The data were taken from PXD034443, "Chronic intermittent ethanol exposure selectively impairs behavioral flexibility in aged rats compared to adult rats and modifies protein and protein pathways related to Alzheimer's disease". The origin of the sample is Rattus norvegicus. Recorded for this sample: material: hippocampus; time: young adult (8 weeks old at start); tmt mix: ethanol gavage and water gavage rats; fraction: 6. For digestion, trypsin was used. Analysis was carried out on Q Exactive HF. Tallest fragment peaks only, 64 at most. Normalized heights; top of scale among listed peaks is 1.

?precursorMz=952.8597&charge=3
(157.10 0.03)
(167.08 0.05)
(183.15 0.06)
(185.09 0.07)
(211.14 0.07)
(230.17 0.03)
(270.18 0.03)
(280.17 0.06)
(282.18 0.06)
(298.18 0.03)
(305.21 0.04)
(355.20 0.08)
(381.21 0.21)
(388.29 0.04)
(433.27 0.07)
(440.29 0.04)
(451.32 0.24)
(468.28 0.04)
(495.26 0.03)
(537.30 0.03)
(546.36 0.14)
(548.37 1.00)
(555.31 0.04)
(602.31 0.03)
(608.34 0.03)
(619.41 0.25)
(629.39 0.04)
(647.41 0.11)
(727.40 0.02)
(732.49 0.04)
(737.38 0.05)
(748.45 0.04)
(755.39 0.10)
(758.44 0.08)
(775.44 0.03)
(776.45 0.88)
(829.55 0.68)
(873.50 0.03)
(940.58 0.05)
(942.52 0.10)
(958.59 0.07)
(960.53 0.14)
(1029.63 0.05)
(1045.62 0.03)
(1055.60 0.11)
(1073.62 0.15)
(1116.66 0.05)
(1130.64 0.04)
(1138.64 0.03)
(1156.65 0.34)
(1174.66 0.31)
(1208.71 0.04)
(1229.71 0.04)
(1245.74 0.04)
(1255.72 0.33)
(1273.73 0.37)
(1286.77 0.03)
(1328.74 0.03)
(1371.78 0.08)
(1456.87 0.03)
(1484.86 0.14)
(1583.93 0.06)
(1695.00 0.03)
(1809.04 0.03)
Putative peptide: [+304.2071]-NLDK[+304.2071]EYLPIGGLADFC[+47.9847]K[+304.2071]
Confidence: tentative
Competing matches: none in contention
Precursor neutral mass: 2855.557 Da
Ions assigned:
m/z 305.21: intact tag
m/z 451.32: y1
m/z 602.31: y2
m/z 1208.71: b5
m/z 1371.78: b6
m/z 1456.87: a7
m/z 1484.86: b7
m/z 1695.00: b9
m/z 1809.04: b11